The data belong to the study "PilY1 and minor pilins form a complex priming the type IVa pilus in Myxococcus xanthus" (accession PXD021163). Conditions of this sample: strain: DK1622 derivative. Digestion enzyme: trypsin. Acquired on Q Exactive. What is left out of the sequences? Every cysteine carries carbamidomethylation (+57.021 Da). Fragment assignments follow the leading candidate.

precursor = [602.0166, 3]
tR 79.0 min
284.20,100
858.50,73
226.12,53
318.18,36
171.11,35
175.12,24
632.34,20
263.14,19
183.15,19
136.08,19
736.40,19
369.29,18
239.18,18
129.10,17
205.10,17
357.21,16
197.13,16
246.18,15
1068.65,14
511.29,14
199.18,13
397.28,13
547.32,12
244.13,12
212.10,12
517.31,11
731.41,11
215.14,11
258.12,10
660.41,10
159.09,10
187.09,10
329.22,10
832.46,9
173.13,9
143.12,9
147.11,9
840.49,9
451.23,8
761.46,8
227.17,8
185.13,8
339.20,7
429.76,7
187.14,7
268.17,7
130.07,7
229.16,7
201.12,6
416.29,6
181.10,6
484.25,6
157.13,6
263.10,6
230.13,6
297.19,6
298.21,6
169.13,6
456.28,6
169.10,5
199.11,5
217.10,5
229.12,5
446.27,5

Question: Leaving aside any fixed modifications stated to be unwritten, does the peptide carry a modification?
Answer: Modifications to report: none.

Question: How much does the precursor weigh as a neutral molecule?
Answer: 1803.028 Da, found by subtracting 1.00728 from the m/z and multiplying the difference by 3.

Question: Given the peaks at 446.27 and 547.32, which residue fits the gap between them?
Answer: A residue mass of 101.05, that of threonine (T), matches the observed gap of 101.05.

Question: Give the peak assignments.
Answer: 858.50 -> y8 | 175.12 -> y1 | 736.40 -> b7 | 197.13 -> b2-H2O | 1068.65 -> y10 | 511.29 -> b5 | 547.32 -> y5 | 215.14 -> b2 | 660.41 -> y6 | 840.49 -> y8-H2O | 451.23 -> internal PQPQ | 761.46 -> y7 | 339.20 -> internal QPL | 429.76 -> y8++ | 187.14 -> a2 | 268.17 -> b3-H2O | 446.27 -> y4

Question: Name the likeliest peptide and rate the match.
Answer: LTAPQPQPLPTLTSALR
Assignment confidence: 0.99

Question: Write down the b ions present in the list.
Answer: b2, b5 and b7.

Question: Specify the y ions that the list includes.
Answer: y1, y4, y5, y6, y7, y8 and y10.

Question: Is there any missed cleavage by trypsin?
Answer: Count: 0.

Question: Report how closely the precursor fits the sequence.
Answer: Taking 602.0158 as the calculated m/z, the error equals +1.4 ppm.